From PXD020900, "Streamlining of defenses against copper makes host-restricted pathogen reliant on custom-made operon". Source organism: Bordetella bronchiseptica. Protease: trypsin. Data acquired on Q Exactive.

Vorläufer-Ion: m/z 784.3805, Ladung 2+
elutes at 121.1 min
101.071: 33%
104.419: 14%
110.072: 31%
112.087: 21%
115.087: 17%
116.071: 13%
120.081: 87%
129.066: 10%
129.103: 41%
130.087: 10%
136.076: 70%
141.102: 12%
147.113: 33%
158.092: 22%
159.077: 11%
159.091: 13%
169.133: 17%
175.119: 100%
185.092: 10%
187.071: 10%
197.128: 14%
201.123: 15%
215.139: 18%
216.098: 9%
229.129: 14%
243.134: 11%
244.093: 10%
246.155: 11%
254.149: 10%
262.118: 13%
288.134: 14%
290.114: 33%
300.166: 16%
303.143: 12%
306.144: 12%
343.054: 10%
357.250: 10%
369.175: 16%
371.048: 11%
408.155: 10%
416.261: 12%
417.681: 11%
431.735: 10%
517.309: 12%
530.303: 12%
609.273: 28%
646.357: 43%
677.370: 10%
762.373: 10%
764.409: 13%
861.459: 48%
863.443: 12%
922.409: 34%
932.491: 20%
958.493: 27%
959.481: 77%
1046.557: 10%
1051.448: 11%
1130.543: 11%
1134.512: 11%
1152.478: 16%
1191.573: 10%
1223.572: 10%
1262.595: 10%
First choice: [Formyl]-NFYRPTDETVAAR [85%]
Mods: formylation on the N-terminus | Mass error: +2.4 ppm | Bond coverage: 7 of 12 | Protein: Sulfate-binding protein (sbp, A0ABR4R9Y7) | Location: 295-307 | Residues the ladder does not order: N1-F2, Y3-R4, P5-D7, V10-A11
Peak identities: 175.119: y1 | 246.155: y2 | 416.261: y4 | 517.309: y5 | 646.357: y6 | 959.481: y9 | 290.114: b2 | 609.273: b4 | 922.409: b7 | 1051.448: b8 | 1152.478: b9 | 158.092: y1-NH3 | 229.129: y2-NH3 | 300.166: y3-NH3 | 262.118: a2 | 201.123: int TV | 112.087: immonium R-NH3 | 120.081: immonium F | 136.076: immonium Y